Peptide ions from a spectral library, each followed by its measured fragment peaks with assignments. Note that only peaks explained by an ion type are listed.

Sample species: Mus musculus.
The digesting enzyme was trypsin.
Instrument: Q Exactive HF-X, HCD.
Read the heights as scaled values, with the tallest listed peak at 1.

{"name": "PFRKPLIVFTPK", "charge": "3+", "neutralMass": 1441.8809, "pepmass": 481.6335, "ms2": [[120.081,0.261,"Imm-F"],[129.102,0.238,"y1-H2O"],[130.087,0.101,"y1-NH3"],[147.113,0.228,"y1"],[183.150,0.052,"internal PL-CO"],[185.165,0.088,"internal IV-CO"],[211.144,0.066,"internal PL"],[213.158,0.050,"internal IV"],[217.133,0.152,"a2"],[219.150,0.053,"internal VF-CO"],[226.156,0.229,"y2-H2O"],[244.165,1.000,"y2"],[247.143,0.081,"internal VF"],[265.167,0.092,"b4^2"],[313.692,0.157,"b5^2"],[345.213,0.215,"y3"],[370.235,0.399,"b6^2"],[401.229,0.074,"b3"],[426.775,0.329,"b7^2"],[432.270,0.071,"internal FRK"],[474.270,0.175,"y4-H2O"],[475.631,0.069,"precursor-H2O^3"],[475.965,0.084,"precursor-NH3^3"],[476.308,0.160,"b8^2"],[492.283,0.145,"y4"],[529.323,0.250,"b4"],[549.844,0.096,"b9^2"],[573.341,0.092,"y5-H2O"],[591.354,0.467,"y5"],[600.372,0.127,"b10^2"],[673.416,0.092,"y11^2"],[704.436,0.227,"y6"],[711.464,0.056,"a6"],[739.462,0.157,"b6"],[824.546,0.055,"a7"],[852.542,0.065,"b7"],[951.611,0.051,"b8"]]}
How sure: 0.99